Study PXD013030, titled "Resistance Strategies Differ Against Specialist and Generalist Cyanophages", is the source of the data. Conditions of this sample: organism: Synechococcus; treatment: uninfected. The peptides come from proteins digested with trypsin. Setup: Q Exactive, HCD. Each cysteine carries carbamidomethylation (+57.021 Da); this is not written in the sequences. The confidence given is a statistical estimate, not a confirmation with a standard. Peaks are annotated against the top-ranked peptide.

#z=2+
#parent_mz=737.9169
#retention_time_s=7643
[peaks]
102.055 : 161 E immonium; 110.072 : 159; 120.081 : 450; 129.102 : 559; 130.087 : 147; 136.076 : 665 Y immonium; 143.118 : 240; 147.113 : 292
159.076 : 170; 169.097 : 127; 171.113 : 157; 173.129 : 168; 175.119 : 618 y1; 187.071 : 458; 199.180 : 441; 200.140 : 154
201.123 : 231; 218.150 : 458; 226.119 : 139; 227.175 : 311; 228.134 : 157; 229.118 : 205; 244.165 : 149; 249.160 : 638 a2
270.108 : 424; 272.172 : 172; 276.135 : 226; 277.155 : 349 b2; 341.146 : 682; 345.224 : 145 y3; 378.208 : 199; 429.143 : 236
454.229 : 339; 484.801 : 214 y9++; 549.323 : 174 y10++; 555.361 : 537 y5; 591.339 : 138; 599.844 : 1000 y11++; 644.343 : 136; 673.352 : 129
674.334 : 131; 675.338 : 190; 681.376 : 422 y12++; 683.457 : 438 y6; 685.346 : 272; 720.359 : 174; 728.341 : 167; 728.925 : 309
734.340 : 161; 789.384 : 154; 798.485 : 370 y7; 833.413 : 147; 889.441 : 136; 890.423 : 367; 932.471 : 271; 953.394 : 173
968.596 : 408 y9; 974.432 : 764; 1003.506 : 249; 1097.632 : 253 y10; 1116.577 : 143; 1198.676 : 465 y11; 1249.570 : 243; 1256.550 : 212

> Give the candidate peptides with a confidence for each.
LYTEGLDKPIGLR - almost certain

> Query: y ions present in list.
y1, y3, y5, y6, y7, y9, y10, y11 and y12.

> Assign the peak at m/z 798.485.
It is y7 at m/z 798.485: the last 7 residues (DKPIGLR), charge 1+.

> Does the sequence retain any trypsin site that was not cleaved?
Zero missed sites.